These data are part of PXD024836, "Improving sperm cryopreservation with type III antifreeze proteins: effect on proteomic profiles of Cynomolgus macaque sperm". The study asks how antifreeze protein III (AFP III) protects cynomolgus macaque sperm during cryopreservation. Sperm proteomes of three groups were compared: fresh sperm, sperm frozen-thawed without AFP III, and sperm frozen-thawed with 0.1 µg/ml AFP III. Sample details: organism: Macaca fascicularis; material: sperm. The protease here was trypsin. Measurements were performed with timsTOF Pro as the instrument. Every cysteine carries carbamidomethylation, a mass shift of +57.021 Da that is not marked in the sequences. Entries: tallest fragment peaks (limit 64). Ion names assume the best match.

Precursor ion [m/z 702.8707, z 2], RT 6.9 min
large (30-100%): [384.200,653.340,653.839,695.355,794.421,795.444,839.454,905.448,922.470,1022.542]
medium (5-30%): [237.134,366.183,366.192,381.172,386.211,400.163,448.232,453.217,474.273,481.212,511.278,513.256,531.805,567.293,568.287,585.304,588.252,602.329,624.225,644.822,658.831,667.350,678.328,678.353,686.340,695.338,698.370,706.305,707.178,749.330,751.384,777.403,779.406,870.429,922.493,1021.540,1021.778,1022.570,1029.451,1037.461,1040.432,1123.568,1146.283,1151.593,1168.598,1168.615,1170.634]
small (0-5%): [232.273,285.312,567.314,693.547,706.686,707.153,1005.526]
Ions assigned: 567.293: y5, 695.355: y6, 794.421: y7, 1021.540: y9, 511.278: y9 2+, 1168.615: y10, 653.340: y11 2+, 237.134: b2, 384.200: b3, 1022.542: b9, 366.183: y3-NH3, 453.217: y4-NH3, 678.328: y6-NH3, 905.448: y8-NH3, 1151.593: y10-NH3, 644.822: y11-NH3 2+, 366.192: b3-H2O
Best candidate: VHFVQVQPSHAR
Probability: 99%
Modified residues: none
Formula: C63H97N21O16
Calculated mass: 1403.7422 Da
Precursor error: -10.9 ppm
Share of listed intensity explained: 38%
Cleavages seen: 7 of 11
Neutral mass: 1403.727 Da